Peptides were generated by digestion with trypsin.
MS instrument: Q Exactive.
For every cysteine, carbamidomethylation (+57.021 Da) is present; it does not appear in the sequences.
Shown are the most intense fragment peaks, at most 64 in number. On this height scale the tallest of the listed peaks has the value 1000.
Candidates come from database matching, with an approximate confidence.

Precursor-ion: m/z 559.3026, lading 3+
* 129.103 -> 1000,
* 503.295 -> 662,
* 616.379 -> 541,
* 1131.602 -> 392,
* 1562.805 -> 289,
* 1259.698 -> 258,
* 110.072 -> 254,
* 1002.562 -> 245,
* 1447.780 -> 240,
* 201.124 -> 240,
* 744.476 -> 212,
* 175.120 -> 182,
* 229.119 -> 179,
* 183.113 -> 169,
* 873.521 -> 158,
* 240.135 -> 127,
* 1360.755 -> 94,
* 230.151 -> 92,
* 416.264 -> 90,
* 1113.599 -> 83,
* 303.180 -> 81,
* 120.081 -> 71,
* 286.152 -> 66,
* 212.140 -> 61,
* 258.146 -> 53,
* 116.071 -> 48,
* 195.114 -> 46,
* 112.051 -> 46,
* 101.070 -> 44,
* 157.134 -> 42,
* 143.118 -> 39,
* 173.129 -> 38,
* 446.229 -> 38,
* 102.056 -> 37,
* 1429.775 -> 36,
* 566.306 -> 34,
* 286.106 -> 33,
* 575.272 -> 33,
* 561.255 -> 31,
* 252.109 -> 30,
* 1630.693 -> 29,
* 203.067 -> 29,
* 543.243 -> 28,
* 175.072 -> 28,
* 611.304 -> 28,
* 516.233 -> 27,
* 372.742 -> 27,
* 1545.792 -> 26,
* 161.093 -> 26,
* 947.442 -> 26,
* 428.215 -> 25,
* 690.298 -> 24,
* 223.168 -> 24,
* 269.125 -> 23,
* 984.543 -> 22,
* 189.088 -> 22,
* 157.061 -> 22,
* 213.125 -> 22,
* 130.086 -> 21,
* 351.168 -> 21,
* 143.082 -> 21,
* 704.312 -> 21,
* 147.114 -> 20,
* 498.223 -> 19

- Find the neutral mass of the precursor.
  1674.886 Da. Working: subtract the proton mass 1.00728 from the m/z, then multiply by 3.

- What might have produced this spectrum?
  LDSTKEEEKLSLQR
Certainty: 99%

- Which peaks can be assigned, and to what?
  175.120 y1 +R, 303.180 y2 +Q, 416.264 y3 +L, 503.295 y4 +S, 616.379 y5 +L, 744.476 y6 +K, 372.742 y6(2+), 873.521 y7 +E, 1002.562 y8 +E, 1131.602 y9 +E, 566.306 y9(2+), 1259.698 y10 +K, 1360.755 y11 +T, 1447.780 y12 +S, 1562.805 y13 +D, 229.119 b2 +LD, 286.152 y2-NH3, 984.543 y8-H2O, 1113.599 y9-H2O, 1429.775 y12-H2O, 1545.792 y13-NH3, 201.124 a2, 161.093 int(ST-CO), 175.072 int(DS-CO), 189.088 int(ST), 203.067 int(DS), 212.140 int(TK-H2O), 230.151 int(TK), 240.135 int(KE-H2O), 258.146 int(KE), 446.229 int(STKE), 516.233 int(KEEE), 101.070 imm(Q), 102.056 imm(E)

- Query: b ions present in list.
  b2.